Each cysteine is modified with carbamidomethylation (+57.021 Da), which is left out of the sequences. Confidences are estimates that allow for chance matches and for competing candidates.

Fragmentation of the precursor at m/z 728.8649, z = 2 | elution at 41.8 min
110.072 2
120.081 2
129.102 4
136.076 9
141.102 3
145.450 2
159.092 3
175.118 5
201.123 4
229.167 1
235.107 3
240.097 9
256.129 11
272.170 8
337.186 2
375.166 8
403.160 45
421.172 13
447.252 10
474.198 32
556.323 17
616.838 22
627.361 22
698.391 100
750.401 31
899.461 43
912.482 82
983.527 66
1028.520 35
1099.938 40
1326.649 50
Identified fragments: {"y1 +R": 175.118, "y2 +P": 272.170, "y6": 556.323, "y7 +A": 627.361, "y8 +A": 698.391, "y10 +DV": 912.482, "y11 +A": 983.527, "b2 +[Gln->pyro-Glu]-QQ": 240.097, "b3 +Y": 403.160, "b4 +A": 474.198, "a3": 375.166, "int(YA)": 235.107, "int(YAAD)": 421.172, "imm Y": 136.076}
Candidate: [Gln->pyro-Glu]-QQYAADVAAAAAAPR (prob. 99%)
Mods: cyclisation to pyroglutamate on the N-terminus
Chemical formula: C63H97N19O21
Theoretical neutral mass: 1455.7106 Da
Mass error: +3.2 ppm
Share of listed intensity explained: 61%
Bonds covered: 9 of 14
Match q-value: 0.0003
Species: Chlamydomonas reinhardtii
Observed mass: 1455.715 Da
Residues the ladder does not order: Q1-Q2, D6-V7

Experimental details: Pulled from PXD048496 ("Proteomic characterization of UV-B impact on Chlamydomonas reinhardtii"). Biological source: Chlamydomonas reinhardtii. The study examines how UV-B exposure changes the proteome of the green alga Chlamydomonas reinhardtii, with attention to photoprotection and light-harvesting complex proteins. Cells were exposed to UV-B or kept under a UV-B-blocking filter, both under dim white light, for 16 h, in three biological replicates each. The sample: material: cells, membrane-enriched pellet; treatment: control (UV-B blocked); time: 16 h; medium: High Salt Medium. The proteins had been digested by trypsin. The instrument used was Q Exactive HF.